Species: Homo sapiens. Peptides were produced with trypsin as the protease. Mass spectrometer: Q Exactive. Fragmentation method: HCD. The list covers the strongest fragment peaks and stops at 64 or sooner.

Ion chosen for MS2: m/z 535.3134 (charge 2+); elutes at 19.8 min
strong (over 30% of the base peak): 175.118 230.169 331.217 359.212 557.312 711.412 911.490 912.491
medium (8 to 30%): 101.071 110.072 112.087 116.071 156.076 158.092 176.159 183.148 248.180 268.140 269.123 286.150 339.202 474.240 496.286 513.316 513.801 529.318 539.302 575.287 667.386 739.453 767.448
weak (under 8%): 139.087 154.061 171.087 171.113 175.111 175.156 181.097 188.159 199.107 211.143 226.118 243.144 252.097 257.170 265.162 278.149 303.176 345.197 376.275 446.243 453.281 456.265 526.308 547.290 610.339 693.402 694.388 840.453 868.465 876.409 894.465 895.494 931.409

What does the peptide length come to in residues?
7 amino acid residues.

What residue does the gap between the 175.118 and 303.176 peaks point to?
The peaks are 128.058 apart, matching glutamine (Q) with residue mass 128.059.

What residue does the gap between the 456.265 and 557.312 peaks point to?
The gap amounts to 101.047; the matching residue is threonine (T) at residue mass 101.048.

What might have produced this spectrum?
(tmt)-EPTPIQR, confident

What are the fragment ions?
101.071 imm. Q
112.087 imm. R-NH3
158.092 y1-NH3
171.113 int PT-CO
175.118 y1
181.097 int PT-H2O
183.148 int PI-CO
199.107 int PT
211.143 int PI
230.169 cleaved tag
286.150 y2-NH3
303.176 y2
331.217 a1
339.202 int PIQ
359.212 b1
456.265 b2
496.286 y4-NH3
513.316 y4
526.308 p-H2O^2
529.318 a3
539.302 b3-H2O
557.312 b3
693.402 y6-H2O
694.388 y6-NH3
711.412 y6
739.453 a5
767.448 b5

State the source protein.
Probable ATP-dependent RNA helicase DDX23 (DDX23, Q9BUQ8), residues 413 to 419.